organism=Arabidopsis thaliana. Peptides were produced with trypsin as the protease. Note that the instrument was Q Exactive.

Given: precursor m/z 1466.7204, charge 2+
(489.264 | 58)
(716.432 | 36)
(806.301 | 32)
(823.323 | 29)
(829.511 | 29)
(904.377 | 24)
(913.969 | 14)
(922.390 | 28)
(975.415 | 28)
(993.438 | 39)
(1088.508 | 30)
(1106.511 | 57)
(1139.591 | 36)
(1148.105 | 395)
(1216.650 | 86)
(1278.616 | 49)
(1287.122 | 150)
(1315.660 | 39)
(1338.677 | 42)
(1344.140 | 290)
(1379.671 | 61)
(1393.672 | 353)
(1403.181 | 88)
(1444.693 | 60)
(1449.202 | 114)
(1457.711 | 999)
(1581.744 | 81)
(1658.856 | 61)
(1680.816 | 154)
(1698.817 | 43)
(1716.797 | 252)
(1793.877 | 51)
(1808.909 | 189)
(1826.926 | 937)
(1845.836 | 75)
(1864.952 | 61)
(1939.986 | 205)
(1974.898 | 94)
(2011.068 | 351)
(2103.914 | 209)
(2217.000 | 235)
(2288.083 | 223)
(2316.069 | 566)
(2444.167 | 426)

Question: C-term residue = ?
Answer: The residue is lysine (K).

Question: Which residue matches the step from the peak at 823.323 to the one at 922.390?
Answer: The residue mass of valine (V) is 99.068, which matches the gap of 99.067.

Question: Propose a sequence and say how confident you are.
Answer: GGSTGYDNAVALPAGGRGDEEELVKENVK
Probability correct: 99%

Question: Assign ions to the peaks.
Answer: y(4) = 489.264; y(6) = 716.432; y(7) = 829.511; y(10) = 1216.650; y(15) = 1658.856; y(17) = 1826.926; y(17)²⁺ = 913.969; y(18) = 1939.986; y(19) = 2011.068; y(22)²⁺ = 1148.105; y(25)²⁺ = 1315.660; b(9) = 823.323; b(10) = 922.390; b(11) = 993.438; b(12) = 1106.511; b(19) = 1716.797; b(20) = 1845.836; b(21) = 1974.898; b(22) = 2103.914; b(23) = 2217.000; b(24) = 2316.069; b(25) = 2444.167; b(26)²⁺ = 1287.122; b(27)²⁺ = 1344.140; b(28)²⁺ = 1393.672; y(17)-H2O = 1808.909; y(22)-NH3²⁺ = 1139.591; b(9)-NH3 = 806.301; b(10)-H2O = 904.377; b(11)-H2O = 975.415; b(12)-H2O = 1088.508; b(26)-NH3²⁺ = 1278.616; a(24) = 2288.083; p-H2O²⁺ = 1457.711